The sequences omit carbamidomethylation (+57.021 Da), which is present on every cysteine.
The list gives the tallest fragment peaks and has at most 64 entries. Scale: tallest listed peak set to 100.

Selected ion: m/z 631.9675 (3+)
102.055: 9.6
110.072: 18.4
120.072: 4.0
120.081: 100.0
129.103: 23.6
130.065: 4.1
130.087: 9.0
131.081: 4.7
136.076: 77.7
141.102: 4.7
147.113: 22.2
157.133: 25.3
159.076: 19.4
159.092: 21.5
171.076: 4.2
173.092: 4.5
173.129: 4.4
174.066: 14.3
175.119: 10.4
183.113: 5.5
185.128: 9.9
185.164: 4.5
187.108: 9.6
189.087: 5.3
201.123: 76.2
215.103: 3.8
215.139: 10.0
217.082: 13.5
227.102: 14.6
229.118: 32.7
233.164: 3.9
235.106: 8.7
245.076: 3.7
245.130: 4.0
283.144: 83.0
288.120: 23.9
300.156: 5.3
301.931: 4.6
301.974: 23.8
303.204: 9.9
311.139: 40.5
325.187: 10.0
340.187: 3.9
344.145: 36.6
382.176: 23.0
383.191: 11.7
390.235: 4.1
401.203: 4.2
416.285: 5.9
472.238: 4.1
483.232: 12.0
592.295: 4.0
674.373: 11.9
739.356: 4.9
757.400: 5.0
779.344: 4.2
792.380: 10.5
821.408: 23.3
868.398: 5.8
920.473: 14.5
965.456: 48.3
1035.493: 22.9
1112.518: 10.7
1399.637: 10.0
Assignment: FYAISAEFPEFSN[Deamidated]KDK
Confidence in the match: 95%
Molecular formula: C89H124N18O28
Explained intensity: 66%
Bonds covered: 10 of 15
Measured neutral mass: 1892.881 Da
Interpreted peaks: imm. E 102.055, imm. F 120.081, y1-18 129.103, y1-17 130.087, internal SA-28 131.081, imm. Y 136.076, y1 147.113, internal AI-28 157.133, internal SA 159.076, internal IS-28 173.129, internal IS-18 183.113, internal AI 185.128, y3-17(2+) 187.108, internal IS 201.123, internal PE 227.102, internal YA 235.106, internal FP 245.130, a2 283.144, internal SAE 288.120, b2 311.139, b3 382.176, y3 390.235, internal ISAE 401.203, y8(2+) 483.232, y5 592.295, y6 739.356, y14(2+) 792.380, y7 868.398, y8 965.456, y9 1112.518, y12 1399.637

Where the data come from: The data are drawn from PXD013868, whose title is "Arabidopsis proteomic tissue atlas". Taxonomy: Arabidopsis thaliana. Sample conditions: strain: Columbia-0; genotype: wild type. The proteins underwent trypsin digestion. Instrument: Q Exactive HF (fragmentation by HCD).